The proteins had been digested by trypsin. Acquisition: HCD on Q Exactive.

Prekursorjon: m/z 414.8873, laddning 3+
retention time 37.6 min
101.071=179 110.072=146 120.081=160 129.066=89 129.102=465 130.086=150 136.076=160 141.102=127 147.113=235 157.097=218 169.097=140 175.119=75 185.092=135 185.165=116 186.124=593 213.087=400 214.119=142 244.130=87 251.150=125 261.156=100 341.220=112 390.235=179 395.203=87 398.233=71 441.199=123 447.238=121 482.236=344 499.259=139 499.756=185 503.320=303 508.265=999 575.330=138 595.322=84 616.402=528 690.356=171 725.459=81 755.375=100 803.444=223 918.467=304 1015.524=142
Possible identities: {"VGAPDLDKWNK": 0.99}
Mods: none; Formula: C56H87N15O17; Precursor mass error: -0.3 ppm; Matched intensity: 60%; Precursor neutral mass: 1241.640 Da; Residues whose order the peaks leave open: V1-G2
Explained peaks: 101.07 -> int(GA-CO) | 129.07 -> int(GA) | 129.10 -> a2 | 130.09 -> y1-NH3 | 141.10 -> int(AP-CO) | 147.11 -> y1 | 157.10 -> b2 | 169.10 -> int(AP) | 185.09 -> int(PD-CO) | 213.09 -> int(PD) | 244.13 -> y2-NH3 | 261.16 -> y2 | 441.20 -> int(PDLD) | 447.24 -> y3 | 499.26 -> y8-H2O^2 | 499.76 -> y8-NH3^2 | 508.27 -> y8^2 | 575.33 -> y4 | 690.36 -> y5 | 755.38 -> int(PDLDKW) | 803.44 -> y6 | 918.47 -> y7 | 1015.52 -> y8